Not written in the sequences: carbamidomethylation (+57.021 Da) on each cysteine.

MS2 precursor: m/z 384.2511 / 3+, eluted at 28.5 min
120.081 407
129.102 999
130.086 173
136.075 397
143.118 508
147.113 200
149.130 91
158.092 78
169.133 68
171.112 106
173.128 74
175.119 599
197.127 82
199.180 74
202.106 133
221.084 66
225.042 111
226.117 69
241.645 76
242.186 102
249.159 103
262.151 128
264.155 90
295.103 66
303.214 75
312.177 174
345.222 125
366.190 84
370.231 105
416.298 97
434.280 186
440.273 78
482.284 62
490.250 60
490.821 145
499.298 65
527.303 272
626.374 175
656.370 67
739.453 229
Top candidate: GLIKLVSKHR
Certainty: 99%
Formula: C52H95N17O12 | Calculated mass: 1149.7346 Da | Precursor error: -2.7 ppm | Matched intensity: 42% | Backbone bonds with an ion: 8 of 9 | Source protein: Small ribosomal subunit protein eS25 (RPS25, P62851) | Position in protein: 95-104 | Organism: Homo sapiens | Precursor neutral mass: 1149.731 Da | Order not fixed by the main ion series: G1-L2
Peak labels: 175.12 y1, 143.12 a2, 527.30 y4, 739.45 y6, 434.28 y7^2+, 626.37 y5, 312.18 y2, 490.82 y8^2+, 171.11 b2, 370.23 y6^2+, 242.19 int IK, 264.16 y4^2+, 158.09 y1-NH3, 440.27 y3

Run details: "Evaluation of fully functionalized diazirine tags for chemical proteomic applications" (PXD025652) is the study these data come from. The sample was taken from Homo sapiens. The proteins underwent trypsin digestion. The peptide ions were fragmented by HCD; the mass spectrometer was Orbitrap Fusion Lumos.